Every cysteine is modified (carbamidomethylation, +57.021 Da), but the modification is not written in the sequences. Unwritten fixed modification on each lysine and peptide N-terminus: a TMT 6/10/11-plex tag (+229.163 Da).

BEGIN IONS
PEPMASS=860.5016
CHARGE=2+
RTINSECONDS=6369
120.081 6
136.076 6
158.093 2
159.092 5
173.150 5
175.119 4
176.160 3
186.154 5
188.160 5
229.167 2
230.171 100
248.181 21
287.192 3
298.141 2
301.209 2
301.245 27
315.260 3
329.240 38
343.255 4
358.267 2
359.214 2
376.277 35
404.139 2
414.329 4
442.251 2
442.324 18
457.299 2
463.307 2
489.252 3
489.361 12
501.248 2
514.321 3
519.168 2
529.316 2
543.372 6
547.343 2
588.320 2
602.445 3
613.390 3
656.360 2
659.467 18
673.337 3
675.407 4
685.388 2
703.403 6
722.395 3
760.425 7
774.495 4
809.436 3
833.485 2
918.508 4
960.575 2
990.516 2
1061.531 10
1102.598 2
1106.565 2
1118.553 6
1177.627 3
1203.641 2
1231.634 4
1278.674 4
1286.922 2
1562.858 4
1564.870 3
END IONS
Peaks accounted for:
ion	m/z
y1 +K	376.277
y2 +I	489.361
y3 +L	602.445
y4 +G	659.467
y5 +D	774.495
y6 +W	960.575
y8 +CG	1177.627
y9 +T	1278.674
b1 +V	329.240
b2 +I	442.324
b3 +T	543.372
b4 +C	703.403
b5 +G	760.425
b7 +WD	1061.531
b8 +G	1118.553
b9 +L	1231.634
y1-H2O	358.267
b4-H2O	685.388
a1	301.245
a2	414.329
a4	675.407
a9	1203.641
CGW internal	404.139
CGWD internal	519.168
W immonium	159.092
intact tag	230.171
Candidate peptides:
  VITCGWDGLIK | 0.99
Modified residues: only the fixed ones
Chemical formula: C73[13C]8H132N16[15N]2O20S
Theoretical neutral mass: 1718.9795 Da
Precursor mass error: +5.3 ppm
Bonds covered: 10 of 10
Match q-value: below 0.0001
Precursor neutral mass: 1718.989 Da
Another precursor seems to contribute: GVAGVPAEFSIWTR, charge 2, m/z 859.98; its peaks: y1 175.119, b3 457.299, b4 514.321, b5 613.390, y6 809.436, y9 1106.565

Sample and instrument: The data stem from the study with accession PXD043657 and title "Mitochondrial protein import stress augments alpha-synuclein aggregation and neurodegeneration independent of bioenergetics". Material from Mus musculus was analysed. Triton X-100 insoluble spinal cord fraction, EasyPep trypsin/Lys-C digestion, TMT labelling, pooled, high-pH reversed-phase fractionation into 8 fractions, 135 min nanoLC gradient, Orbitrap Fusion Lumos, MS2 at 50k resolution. Conditions of this sample: material: spinal cord, Triton X-100 insoluble fraction; extract: 0.5% Triton X-100 insoluble fraction. The protease used was trypsin. Acquisition was done on Orbitrap Fusion Lumos.